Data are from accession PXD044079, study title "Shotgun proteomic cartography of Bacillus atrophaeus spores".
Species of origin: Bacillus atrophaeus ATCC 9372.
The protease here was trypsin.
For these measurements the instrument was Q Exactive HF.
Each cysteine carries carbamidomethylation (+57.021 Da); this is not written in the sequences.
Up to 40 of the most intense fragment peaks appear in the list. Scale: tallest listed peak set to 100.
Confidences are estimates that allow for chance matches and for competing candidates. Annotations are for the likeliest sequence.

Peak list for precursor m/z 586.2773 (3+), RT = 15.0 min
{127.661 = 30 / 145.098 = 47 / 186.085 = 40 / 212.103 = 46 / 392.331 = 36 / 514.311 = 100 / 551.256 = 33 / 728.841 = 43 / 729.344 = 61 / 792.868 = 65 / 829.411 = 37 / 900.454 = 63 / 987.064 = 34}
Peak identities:
145.098,a2
212.103,b3-18
514.311,y4
728.841,y13(2+)
729.344,y13(2+) M+1
792.868,y15(2+)
829.411,y7
900.454,y8
Best candidate: ATGAGQQDQAEADPNKR, 90%
Modified residues: none
Calculated monoisotopic mass: 1755.8136 Da
Precursor mass error: -2.0 ppm
Bonds covered: 5 of 16
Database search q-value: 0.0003
Source protein: Dihydrolipoamide acetyltransferase component of pyruvate dehydrogenase complex (BATR1942_05070, A0ABM5LW19)
Neutral mass: 1755.810 Da